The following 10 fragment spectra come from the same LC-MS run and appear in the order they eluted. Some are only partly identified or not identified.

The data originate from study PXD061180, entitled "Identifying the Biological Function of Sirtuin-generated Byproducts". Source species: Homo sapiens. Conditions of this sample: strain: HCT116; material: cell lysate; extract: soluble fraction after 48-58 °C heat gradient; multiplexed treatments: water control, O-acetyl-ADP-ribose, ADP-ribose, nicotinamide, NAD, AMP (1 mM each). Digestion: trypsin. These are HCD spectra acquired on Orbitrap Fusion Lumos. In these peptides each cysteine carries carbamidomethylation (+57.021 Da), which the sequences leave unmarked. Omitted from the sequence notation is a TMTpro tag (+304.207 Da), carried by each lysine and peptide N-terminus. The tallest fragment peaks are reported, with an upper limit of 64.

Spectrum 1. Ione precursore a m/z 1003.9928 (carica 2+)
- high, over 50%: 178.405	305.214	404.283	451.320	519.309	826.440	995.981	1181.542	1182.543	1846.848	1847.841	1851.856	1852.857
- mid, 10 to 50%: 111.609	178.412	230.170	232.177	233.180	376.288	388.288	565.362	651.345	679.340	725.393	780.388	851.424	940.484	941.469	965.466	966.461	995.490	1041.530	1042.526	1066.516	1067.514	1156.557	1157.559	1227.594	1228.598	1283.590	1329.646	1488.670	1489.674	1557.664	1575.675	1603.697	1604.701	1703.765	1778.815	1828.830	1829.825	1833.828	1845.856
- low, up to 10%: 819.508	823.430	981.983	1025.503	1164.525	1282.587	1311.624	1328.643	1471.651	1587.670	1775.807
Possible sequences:
1) VDCTANTN[Deamidated]TCNK: 0.60
2) VDCTAN[Deamidated]TNTCNK: 0.40
Peaks accounted for for the first candidate: y1 +K = 451.32, y2 +N = 565.36, y3 +C = 725.39, y4 +T = 826.44, y5 +N[Deamidated] = 941.47, y7 +NT = 1156.56, y8 +A = 1227.59, y9 +T = 1328.64, y10 +C = 1488.67, y11 +D = 1603.70, b1 +V = 404.28, b2 +D = 519.31, b3 +C = 679.34, b4 +T = 780.39, b5 +A = 851.42, b6 +N = 965.47, b7 +T = 1066.52, b8 +N[Deamidated] = 1181.54, b9 +T = 1282.59, y9-NH3 = 1311.62, y10-NH3 = 1471.65, b8-NH3 = 1164.53, a1 = 376.29, a3 = 651.35, a5 = 823.43, tag ion = 305.21, y7 isotope = 1157.56, b8 isotope = 1182.54, y8 isotope = 1228.60, y9 isotope = 1329.65

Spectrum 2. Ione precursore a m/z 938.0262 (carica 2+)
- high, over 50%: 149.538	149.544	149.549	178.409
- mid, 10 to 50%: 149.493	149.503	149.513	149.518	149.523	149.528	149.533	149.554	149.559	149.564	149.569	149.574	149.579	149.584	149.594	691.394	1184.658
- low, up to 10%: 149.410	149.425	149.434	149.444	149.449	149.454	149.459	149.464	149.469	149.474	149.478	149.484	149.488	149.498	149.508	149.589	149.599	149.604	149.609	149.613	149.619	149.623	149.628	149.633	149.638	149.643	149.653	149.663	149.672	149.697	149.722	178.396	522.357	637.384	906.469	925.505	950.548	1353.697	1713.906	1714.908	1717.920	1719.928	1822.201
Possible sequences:
1) SLGEPHAELDAK: 0.40
Peaks accounted for: y2 +AK = 522.36, y3 +D = 637.38, y6 +AEL = 950.55, y8 +PH = 1184.66, b4 = 691.39, b6 +PH = 925.51, b10 = 1353.70

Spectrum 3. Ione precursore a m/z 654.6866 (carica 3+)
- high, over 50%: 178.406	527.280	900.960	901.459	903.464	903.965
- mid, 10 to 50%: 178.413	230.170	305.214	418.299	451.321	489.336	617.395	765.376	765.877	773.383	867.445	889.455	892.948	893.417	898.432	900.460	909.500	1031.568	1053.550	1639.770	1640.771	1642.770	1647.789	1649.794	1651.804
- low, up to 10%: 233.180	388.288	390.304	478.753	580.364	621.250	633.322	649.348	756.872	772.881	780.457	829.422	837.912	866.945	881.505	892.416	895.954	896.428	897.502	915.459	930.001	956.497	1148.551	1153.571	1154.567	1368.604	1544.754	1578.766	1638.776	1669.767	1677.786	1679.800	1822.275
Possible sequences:
1) LAQYEPPQEEK with a sodium ion in place of a proton (+21.982 Da) (unlocalised): 0.90
Peaks accounted for: y1 +K = 451.32, y2 +E = 580.36, y5 +PQE[Cation:Na] = 956.50, y5^2 = 478.75, y6 +P = 1053.55, y6^2 = 527.28, y10 = 1544.75, y10^2 = 772.88, b1 +L = 418.30, b2 +A = 489.34, b3 +Q = 617.40, b4 +Y = 780.46, b5 +E = 909.50, a1 = 390.30, a5 = 881.51, tag ion = 305.21

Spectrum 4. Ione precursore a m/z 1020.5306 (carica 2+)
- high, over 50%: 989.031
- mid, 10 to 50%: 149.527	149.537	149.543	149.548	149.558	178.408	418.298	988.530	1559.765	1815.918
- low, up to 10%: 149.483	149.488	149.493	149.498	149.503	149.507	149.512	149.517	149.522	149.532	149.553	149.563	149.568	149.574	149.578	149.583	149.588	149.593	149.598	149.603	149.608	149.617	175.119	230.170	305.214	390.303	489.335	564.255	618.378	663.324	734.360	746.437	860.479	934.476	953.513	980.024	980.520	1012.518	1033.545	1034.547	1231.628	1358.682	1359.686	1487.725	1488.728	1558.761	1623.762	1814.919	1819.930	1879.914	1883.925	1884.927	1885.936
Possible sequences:
1) IAEQNM[Oxidation]VSIAVGCATR: 0.90
Mods: oxidation on M6; Intensity explained: 18%; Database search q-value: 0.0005; Cleavage: one end was not made by the enzyme
Peaks accounted for: y1 +R = 175.12, y5 = 564.26, y6 +V = 663.32, y7 +A = 734.36, y9 +SI = 934.48, y10 +V = 1033.55, b1 +I = 418.30, b2 +A = 489.34, b3 +E = 618.38, b4 +Q = 746.44, b5 +N = 860.48, y13-CH4SO = 1358.68, y14-CH4SO = 1487.73, y15-CH4SO = 1558.76, a1 = 390.30, parent-CH4SO^2 = 988.53, tag ion = 305.21, y10 isotope = 1034.55

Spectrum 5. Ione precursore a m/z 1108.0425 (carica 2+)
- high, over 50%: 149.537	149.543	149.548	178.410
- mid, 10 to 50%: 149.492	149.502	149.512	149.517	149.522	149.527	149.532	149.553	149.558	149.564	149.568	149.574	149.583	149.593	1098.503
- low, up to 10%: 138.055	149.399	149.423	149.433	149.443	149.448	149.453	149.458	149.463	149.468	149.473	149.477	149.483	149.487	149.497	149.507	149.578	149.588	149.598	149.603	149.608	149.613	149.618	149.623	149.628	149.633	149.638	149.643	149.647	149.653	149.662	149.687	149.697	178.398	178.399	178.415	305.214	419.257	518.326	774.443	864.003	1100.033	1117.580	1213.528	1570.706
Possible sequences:
1) NVQQIDDGWMYGTVER: 0.60
Peaks accounted for: y9 = 1098.50, y10 +D = 1213.53, b1 +N = 419.26, b2 +V = 518.33, b4 +QQ = 774.44, b7 +IDD = 1117.58, tag ion = 305.21

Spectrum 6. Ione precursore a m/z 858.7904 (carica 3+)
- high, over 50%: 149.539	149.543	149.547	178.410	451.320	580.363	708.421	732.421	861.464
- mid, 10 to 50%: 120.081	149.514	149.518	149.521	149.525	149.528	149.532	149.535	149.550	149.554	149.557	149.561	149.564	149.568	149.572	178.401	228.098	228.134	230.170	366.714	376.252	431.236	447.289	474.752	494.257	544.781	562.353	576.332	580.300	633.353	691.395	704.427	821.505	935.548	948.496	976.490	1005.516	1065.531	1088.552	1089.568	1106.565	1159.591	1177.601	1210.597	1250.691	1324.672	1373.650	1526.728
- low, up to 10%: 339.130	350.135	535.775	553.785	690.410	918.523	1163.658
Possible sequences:
1) AAEGVESGTAFSDINLQEK: 0.99
Mods: only the fixed ones; Intensity explained: 47%; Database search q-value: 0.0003; Cleavage: one end was not made by the enzyme
Peaks accounted for: y1 +K = 451.32, y2 +E = 580.36, y3 +Q = 708.42, y4 +L = 821.51, y5 +N = 935.55, y7 +DI = 1163.66, y8 +S = 1250.69, b1 +A = 376.25, b2 +A = 447.29, b3 +E = 576.33, b4 +G = 633.35, b5 +V = 732.42, b6 +E = 861.46, b7 +S = 948.50, b8 +G = 1005.52, b9 +T = 1106.57, b10 +A = 1177.60, b11 +F = 1324.67, b13 +SD = 1526.73, y2-H2O = 562.35, y3-H2O = 690.41, y3-NH3 = 691.40, y5-NH3 = 918.52, b9-H2O = 1088.55, b10-H2O = 1159.59, a5 = 704.43, internal IN = 228.13, internal FSD = 350.14, immonium F = 120.08

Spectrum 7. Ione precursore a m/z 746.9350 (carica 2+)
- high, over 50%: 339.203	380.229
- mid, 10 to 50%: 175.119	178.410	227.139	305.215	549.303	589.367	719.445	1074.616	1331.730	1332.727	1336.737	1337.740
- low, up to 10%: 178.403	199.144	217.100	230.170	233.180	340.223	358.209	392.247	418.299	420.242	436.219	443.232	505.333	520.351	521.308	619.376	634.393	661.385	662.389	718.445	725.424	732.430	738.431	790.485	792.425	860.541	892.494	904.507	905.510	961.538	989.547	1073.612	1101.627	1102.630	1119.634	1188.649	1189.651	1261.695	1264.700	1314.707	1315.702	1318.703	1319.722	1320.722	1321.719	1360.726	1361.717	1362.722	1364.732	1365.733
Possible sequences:
1) SLNVADLTSLR: 0.60
Peaks accounted for: y1 +R = 175.12, y5 = 589.37, y10 = 1101.63, b1 +S = 392.25, b2 +L = 505.33, b3 +N = 619.38, b4 +V = 718.45, b6 +AD = 904.51, y3-NH3 = 358.21, b9-NH3 = 1188.65, parent-NH3^2 = 738.43, tag ion = 305.22

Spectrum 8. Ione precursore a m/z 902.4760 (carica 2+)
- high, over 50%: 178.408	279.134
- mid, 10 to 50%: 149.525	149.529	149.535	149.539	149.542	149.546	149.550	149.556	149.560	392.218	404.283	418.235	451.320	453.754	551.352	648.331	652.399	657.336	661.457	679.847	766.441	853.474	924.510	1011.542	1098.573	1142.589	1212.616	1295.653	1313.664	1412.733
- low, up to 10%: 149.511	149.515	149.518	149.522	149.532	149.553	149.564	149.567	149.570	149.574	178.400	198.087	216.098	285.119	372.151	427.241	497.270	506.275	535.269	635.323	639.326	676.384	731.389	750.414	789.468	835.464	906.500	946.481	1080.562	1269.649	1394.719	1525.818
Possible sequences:
1) VFTNSASSNTVLPY: 0.99
Mods: only the fixed ones; Intensity explained: 38%; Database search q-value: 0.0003; Cleavage: one end was not made by the enzyme
Peaks accounted for: y2 +PY = 279.13, y3 +L = 392.22, b1 +V = 404.28, b2 +F = 551.35, b3 +T = 652.40, b4 +N = 766.44, b5 +S = 853.47, b6 +A = 924.51, b7 +S = 1011.54, b8 +S = 1098.57, b9 +N = 1212.62, b10 +T = 1313.66, b11 +V = 1412.73, b12 +L = 1525.82, b5-H2O = 835.46, b6-H2O = 906.50, b8-H2O = 1080.56, b10-H2O = 1295.65, b11-H2O = 1394.72

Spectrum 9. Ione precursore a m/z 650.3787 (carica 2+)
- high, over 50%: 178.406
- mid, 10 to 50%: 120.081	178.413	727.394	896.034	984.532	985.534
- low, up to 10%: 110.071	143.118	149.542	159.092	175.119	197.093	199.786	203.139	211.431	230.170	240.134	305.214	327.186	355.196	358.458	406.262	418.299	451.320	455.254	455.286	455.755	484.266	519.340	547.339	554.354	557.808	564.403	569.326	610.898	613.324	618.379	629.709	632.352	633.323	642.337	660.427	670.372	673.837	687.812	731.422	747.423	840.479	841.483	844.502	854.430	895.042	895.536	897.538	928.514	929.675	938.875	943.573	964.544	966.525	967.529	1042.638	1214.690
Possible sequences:
1) TYTGLSGLAL: 0.85
Mods: only the fixed ones; Intensity explained: 14%; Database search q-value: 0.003; Cleavage: one end was not made by the enzyme
Peaks accounted for: y2 +AL = 203.14, y8 = 731.42, b1 +T = 406.26, b2 +Y = 569.33, b3 +T = 670.37, b4 +G = 727.39, b5 +L = 840.48, b7 +SG = 984.53, b7-H2O = 966.53, tag ion = 305.21

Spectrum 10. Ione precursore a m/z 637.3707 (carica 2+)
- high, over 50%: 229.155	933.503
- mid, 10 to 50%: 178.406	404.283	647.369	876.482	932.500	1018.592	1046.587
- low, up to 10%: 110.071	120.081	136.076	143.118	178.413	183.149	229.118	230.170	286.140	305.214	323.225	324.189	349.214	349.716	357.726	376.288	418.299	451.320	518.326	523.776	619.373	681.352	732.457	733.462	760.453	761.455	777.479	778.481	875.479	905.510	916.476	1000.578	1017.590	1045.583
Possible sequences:
1) VNELDGIPL: 0.99
Mods: only the fixed ones; Intensity explained: 54%; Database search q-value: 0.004; Cleavage: one end was not made by the enzyme
Peaks accounted for: y2 +PL = 229.16, b1 +V = 404.28, b2 +N = 518.33, b3 +E = 647.37, b4 +L = 760.45, b5 +D = 875.48, b6 +G = 932.50, b7 +I = 1045.58, a1 = 376.29, a3 = 619.37, a4 = 732.46, a7 = 1017.59, internal LD = 229.12, internal LDG = 286.14, tag ion = 305.21